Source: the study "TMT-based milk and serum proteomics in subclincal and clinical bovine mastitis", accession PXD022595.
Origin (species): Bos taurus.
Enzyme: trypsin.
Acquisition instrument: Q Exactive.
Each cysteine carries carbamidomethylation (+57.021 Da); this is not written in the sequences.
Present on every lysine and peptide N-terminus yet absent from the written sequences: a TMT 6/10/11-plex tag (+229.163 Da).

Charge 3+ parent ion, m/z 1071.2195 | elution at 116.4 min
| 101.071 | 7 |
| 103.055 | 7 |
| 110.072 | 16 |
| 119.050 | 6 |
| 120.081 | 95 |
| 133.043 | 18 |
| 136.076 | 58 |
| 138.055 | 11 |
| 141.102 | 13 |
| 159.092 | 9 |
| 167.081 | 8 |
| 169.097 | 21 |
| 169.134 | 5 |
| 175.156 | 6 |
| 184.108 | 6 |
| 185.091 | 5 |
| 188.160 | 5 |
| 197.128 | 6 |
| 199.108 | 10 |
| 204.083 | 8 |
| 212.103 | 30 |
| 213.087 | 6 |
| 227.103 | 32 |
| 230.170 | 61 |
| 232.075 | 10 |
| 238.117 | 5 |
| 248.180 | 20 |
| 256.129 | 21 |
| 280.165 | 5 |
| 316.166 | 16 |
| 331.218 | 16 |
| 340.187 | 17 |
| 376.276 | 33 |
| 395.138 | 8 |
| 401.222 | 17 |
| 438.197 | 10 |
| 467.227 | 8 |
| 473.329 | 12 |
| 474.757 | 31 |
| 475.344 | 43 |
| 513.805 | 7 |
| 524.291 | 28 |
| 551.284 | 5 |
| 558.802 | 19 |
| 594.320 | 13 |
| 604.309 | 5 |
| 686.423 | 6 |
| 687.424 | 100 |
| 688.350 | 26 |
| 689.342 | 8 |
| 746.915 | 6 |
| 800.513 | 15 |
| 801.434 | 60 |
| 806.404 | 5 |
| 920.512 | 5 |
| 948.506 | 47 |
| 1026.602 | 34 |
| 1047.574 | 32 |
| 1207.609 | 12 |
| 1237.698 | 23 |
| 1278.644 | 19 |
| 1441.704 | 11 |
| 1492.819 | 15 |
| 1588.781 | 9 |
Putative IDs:
  TPMEIFVCAYFMPASPNPELPDVK (0.99)
PTMs: only the fixed ones; Calculated mass: 3210.6209 Da; Mass error: +4.9 ppm; Backbone bonds with an ion: 16 of 23; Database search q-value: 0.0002
Fragment matches: y1+ (376.28) | y2+ (475.34) | y4+ (687.42) | y5+ (800.51) | y7+ (1026.60) | y7++ (513.81) | y9+ (1237.70) | y12+ (1492.82) | y12++ (746.92) | b1+ (331.22) | b4+ (688.35) | b5+ (801.43) | b6+ (948.51) | b7+ (1047.57) | b8+ (1207.61) | b9+ (1278.64) | b10+ (1441.70) | b11+ (1588.78) | a6+ (920.51) | internal-PA-CO (141.10) | internal-SP-H2O (167.08) | internal-PA (169.10) | internal-PN-CO (184.11) | internal-SP (185.09) | internal-PE-CO (199.11) | internal-PN (212.10) | internal-PD (213.09) | internal-PE (227.10) | internal-CA (232.08) | internal-PAS-H2O (238.12) | internal-PAS (256.13) | internal-PEL (340.19) | internal-CAY (395.14) | internal-PNPE (438.20) | internal-PASPN (467.23) | internal-PNPEL (551.28) | imm(F) (120.08) | imm(C(cam)) (133.04) | imm(Y) (136.08) | tag ion (230.17)